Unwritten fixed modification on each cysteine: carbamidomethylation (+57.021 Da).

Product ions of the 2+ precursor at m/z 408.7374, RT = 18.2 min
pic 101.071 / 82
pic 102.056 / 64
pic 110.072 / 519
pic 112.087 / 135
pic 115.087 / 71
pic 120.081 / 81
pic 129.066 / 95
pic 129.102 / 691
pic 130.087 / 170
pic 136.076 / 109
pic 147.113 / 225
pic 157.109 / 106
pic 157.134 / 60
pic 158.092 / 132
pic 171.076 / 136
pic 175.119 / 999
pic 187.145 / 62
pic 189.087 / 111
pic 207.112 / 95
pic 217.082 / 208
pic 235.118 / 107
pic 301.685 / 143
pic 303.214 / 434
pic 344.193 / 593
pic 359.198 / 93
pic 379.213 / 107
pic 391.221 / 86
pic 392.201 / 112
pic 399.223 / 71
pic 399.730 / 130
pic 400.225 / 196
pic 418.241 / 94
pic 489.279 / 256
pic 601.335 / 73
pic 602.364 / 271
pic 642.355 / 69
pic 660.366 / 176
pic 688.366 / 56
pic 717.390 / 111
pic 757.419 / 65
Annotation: {"175.119": "y1+ +R", "660.366": "y6+", "642.355": "b6+", "157.109": "y1-H2O+", "158.092": "y1-NH3+", "399.730": "parent-H2O++", "400.225": "parent-NH3++", "399.223": "PTSL internal", "112.087": "immonium R-NH3"}
Interpretation: RPTSLSR (0.80); or another sequence or form (0.20)
Observed mass: 815.460 Da
Likely co-fragmented peptide: TDLADKR (2+, m/z 409.72): b2+ 217.082, y2+ 303.214, y3+ 418.241, y4+ 489.279, y5+ 602.364, y6+ 717.390

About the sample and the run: Sample species: Mus musculus. Experimental condition: genotype: wild type; material: lung; extract: integral membrane fraction (carbonate-extracted); time: adult. The proteins underwent trypsin digestion.